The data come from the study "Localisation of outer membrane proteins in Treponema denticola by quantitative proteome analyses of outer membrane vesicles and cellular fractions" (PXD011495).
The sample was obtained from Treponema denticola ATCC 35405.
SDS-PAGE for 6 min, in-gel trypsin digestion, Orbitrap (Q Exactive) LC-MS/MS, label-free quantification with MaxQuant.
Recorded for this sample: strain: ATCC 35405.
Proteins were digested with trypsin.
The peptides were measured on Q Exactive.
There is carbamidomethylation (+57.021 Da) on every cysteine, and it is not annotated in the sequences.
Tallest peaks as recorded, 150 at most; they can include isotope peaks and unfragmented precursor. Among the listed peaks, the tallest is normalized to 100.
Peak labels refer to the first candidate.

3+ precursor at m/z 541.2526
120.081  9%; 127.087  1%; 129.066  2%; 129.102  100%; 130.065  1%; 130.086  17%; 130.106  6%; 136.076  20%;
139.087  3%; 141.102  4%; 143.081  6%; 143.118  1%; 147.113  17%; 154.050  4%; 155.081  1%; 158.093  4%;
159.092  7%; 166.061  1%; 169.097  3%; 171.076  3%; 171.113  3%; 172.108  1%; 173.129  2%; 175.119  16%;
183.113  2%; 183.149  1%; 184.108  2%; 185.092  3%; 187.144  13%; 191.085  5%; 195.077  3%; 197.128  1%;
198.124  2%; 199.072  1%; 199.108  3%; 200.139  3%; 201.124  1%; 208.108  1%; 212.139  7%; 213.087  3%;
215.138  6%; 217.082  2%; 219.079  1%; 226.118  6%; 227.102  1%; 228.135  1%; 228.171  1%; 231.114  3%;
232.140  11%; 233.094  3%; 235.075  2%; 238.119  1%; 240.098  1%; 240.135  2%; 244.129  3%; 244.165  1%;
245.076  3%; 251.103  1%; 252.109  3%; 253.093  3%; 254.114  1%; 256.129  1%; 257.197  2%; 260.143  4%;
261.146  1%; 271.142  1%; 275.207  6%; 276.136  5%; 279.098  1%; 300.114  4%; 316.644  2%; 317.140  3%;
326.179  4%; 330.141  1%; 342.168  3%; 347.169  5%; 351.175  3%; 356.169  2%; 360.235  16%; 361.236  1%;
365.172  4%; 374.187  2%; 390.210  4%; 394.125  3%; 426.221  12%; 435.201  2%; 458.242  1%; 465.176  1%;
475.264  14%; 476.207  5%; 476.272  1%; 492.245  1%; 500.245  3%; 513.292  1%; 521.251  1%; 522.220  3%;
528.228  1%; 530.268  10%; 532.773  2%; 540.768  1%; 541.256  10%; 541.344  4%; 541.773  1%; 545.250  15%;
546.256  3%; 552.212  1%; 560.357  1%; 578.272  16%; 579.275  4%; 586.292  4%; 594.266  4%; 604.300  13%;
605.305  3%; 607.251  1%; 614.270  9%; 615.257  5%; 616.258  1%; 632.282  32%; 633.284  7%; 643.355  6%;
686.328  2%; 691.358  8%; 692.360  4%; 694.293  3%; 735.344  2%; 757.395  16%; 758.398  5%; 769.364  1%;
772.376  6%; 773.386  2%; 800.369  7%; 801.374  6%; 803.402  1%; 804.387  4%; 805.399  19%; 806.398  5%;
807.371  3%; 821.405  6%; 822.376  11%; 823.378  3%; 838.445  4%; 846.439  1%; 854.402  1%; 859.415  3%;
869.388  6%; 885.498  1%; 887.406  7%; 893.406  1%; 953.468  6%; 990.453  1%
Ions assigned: 147.113: y1, 360.235: y3, 475.264: y4, 604.300: y5, 735.344: y6, 822.376: y7, 893.406: y8, 317.140: b2, 545.250: b4, 632.282: b5, 316.644: b5^2, 365.172: b6^2, 800.369: b7, 887.406: b8, 129.102: y1-H2O, 130.086: y1-NH3, 172.108: y3-NH3^2, 586.292: y5-H2O, 300.114: b2-NH3, 528.228: b4-NH3, 614.270: b5-H2O, 615.257: b5-NH3, 356.169: b6-H2O^2, 869.388: b8-H2O, 435.201: b8-H2O^2, 772.376: a7, 541.256: precursor^3, 238.119: internal-SPA-H2O, 256.129: internal-SPA, 130.106: y1-H2O 13C, 361.236: y3 13C, 476.272: y4 13C, 546.256: b4 13C, 605.305: y5 13C, 616.258: b5-NH3 13C, 633.284: b5 13C, 773.386: a7 13C, 801.374: b7 13C, 823.378: y7 13C
Top candidate: CRIDSPASMEN(deam)GRK
Est. probability: 0.98
Modified residues: deamidation on N11
Formula: C63H108N22O24S2
Theoretical neutral mass: 1620.7348 Da
Precursor mass error: +0.7 ppm
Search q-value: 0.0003
Species: Treponema denticola
Order taken from the database: C1-R2, I3-D4, G12-R13